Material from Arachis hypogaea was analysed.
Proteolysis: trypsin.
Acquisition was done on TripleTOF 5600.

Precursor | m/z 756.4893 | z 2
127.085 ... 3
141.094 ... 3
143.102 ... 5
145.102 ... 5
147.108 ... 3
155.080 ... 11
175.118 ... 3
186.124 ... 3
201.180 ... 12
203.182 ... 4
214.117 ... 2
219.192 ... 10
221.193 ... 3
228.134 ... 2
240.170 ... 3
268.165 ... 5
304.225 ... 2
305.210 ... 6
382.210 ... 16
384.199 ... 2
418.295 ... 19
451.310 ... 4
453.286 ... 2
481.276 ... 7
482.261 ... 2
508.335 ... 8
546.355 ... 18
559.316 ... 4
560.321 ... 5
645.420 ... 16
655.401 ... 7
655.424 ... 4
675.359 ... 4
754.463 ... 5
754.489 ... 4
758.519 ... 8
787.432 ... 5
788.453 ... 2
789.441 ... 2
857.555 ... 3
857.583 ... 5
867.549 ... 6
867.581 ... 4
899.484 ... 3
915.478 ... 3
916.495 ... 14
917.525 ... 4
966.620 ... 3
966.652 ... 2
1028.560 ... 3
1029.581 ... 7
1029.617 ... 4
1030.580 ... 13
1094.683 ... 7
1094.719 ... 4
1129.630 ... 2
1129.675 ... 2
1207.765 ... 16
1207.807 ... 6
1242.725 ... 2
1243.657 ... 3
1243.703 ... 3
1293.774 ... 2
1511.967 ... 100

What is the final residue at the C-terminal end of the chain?
Lysine, written K.

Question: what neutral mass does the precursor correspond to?
The expression (m/z − 1.00728) × 2 evaluates to 1510.964 Da.

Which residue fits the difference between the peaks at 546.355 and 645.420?
A difference of 99.065 is observed; it matches valine (V), residue mass 99.068.

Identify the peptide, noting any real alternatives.
1. [iTRAQ8plex]-LQVIVFGK[iTRAQ8plex] (prob. 99%)

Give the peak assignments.
451.310 = y1; 508.335 = y2; 655.401 = y3; 754.489 = y4; 867.549 = y5; 966.620 = y6; 1094.683 = y7; 418.295 = b1; 546.355 = b2; 645.420 = b3; 758.519 = b4; 857.583 = b5; 1511.967 = precursor; 305.210 = whole tag